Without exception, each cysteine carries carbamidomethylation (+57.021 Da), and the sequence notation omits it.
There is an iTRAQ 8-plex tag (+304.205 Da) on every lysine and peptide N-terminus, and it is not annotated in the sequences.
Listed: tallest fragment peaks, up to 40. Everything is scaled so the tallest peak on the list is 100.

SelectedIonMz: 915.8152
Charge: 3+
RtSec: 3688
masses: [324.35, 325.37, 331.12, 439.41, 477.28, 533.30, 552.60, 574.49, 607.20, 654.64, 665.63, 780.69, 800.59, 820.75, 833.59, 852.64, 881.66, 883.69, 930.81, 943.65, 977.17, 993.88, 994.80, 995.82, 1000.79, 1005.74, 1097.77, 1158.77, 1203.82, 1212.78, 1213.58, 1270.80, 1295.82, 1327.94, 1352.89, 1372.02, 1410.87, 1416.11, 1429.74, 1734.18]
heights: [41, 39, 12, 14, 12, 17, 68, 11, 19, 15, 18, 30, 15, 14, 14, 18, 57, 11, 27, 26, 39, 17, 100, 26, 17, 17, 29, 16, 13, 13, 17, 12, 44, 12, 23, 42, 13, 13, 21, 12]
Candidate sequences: {"IW[+31.9898]CFGPDGTGPNILTDITK": "80%"}
Observed mass: 2744.424 Da
What each peak is: 552.60 (y2), 665.63 (y3), 780.69 (y4), 881.66 (y5), 994.80 (y6), 943.65 (b4), 1000.79 (b5), 1212.78 (b7), 607.20 (b7 2+), 1203.82 (y8-H2O), 1352.89 (b9-H2O), 1097.77 (b6 or b17 2+), 995.82 (y6 iso1)

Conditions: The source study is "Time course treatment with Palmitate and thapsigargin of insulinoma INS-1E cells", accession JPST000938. The sample was prepared from Rattus rattus. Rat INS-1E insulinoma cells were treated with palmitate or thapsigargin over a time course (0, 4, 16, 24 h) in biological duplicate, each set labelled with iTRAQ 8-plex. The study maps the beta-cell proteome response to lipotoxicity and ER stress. The protein sample was treated with trypsin for digestion. Spectra were acquired by CID fragmentation; the instrument was LTQ Orbitrap Velos. The fragment scans are low resolution (about ±0.5 m/z).